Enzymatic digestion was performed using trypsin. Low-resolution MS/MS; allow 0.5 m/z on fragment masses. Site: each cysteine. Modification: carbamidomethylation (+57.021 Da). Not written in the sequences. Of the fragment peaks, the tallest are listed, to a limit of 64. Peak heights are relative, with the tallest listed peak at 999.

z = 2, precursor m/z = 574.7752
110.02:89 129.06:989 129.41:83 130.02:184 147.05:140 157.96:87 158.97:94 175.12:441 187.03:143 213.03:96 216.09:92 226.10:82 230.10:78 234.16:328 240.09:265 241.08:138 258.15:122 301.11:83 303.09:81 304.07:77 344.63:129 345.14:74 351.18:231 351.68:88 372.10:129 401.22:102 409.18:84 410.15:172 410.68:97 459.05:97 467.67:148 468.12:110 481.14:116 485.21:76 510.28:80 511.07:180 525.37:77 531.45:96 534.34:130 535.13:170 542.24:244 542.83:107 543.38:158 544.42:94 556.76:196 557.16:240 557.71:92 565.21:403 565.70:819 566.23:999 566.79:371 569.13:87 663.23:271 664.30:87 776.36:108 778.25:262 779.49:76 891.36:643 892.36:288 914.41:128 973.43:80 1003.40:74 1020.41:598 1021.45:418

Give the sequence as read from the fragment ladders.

The precursor at m/z 574.7752, charge 2+, has a neutral mass of 1147.536 Da.

Reading the y ions from the C-terminus, with water plus a proton (19.018) as the start:
y1 175.12: +156.10 = R
y? 534.34: +359.22 = a gap, left open
y? 663.23: +128.89 = E
y? 778.25: +115.02 = D
y? 891.36: +113.11 = L/I
y? 1020.41: +129.05 = E
From the end of the y ladder to the whole peptide (MH+): 128.13 = K/Q

The steps fix (K/Q)ELDE{359.22}R, where a mass stands for residues that they leave open. L stands for leucine or isoleucine, which have the same mass.

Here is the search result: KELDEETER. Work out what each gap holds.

359.22 Da is ETE, whose residues add up to 359.133.
Whole peptide: calculated 1147.536 Da, measured 1147.536.

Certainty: confident, 99%
Fragment annotation: 175.12: y1, 230.10: a2, 240.09: b2-H2O, 258.15: b2, 468.12: b4-H2O, 534.34: y4, 565.70: prec-H2O 2+, 663.23: y5, 664.30: y5 M+1, 778.25: y6, 891.36: y7, 892.36: y7 M+1, 1003.40: y8-NH3, 1020.41: y8, 1021.45: y8 M+1